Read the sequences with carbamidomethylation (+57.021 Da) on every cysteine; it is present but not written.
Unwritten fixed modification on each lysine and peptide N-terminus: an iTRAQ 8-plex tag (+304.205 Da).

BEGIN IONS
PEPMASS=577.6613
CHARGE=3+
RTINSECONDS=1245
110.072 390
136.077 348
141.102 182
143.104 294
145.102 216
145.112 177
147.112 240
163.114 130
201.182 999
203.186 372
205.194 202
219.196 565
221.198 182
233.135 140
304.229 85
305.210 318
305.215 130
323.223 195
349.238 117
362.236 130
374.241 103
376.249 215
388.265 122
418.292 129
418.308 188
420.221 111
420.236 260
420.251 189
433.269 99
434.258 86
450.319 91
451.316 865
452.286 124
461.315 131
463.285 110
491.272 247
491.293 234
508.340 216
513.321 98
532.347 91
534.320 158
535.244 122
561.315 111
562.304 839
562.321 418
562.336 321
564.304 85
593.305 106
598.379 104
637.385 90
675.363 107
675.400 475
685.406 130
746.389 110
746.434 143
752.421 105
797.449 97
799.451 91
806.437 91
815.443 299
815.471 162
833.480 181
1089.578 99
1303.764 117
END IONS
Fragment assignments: y1 +K 451.32, y2 +F 598.38, y3 +S 685.41, y4 +N 799.45, b1 +D 420.24, b2 +A 491.27, b3 +A 562.32, b4 +L 675.40, b5 +A 746.43, b6 +S 833.48, b6-H2O 815.44, a2 463.29, a3 534.32, intact tag 305.21
Likeliest peptide: DAALASVNSFK
Chance of being right: 99%
Modifications: only the fixed ones
Precursor error: -11.7 ppm
Explained intensity: 28%
Cleavages seen: 10 of 10
Residues the ladder does not order: none

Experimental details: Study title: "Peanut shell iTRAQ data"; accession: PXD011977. Sample: Arachis hypogaea. Sample conditions: run type: fraction series; material: shell; extract: high-pH reversed-phase peptide fraction; itraq channels: mixed treatment conditions. Digestion was done with trypsin. Tandem mass spectra were obtained on TripleTOF 5600.